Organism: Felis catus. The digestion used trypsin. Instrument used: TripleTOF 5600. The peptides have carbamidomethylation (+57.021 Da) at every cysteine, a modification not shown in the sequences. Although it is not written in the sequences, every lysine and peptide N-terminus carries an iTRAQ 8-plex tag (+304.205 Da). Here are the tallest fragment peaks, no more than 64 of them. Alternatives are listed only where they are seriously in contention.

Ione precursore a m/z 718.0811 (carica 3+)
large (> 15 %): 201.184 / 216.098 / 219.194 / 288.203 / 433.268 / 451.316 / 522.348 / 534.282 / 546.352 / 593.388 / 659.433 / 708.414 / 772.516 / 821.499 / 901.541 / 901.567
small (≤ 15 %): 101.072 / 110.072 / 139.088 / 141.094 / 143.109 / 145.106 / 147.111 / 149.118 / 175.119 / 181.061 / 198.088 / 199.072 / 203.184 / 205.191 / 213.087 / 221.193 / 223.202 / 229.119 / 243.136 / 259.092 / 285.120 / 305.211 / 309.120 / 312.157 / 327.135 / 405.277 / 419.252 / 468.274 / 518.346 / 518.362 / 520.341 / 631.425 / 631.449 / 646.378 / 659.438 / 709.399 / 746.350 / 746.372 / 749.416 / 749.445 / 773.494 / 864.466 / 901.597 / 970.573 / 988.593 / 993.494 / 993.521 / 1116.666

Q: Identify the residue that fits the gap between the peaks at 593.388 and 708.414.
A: Subtraction gives 115.026, which matches the residue mass of aspartate (D) (115.027).

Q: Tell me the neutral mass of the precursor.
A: 2151.221 Da, the result of (m/z minus 1.00728) times 3.

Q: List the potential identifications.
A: QLLLESQSQLDAAK
Est. probability: 99%
Also possible: none

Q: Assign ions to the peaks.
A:
  101.072 Imm-Q
  198.088 internal SQ-H2O
  216.098 internal SQ
  229.119 internal LD
  305.211 whole tag
  405.277 a1
  433.268 b1
  451.316 y1
  518.362 a2
  522.348 y2
  546.352 b2
  593.388 y3
  631.449 a3
  659.438 b3
  708.414 y4
  772.516 b4
  821.499 y5
  901.567 b5
  970.573 b6-H2O
  988.593 b6
  1116.666 b7

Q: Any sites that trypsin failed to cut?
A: No site was missed.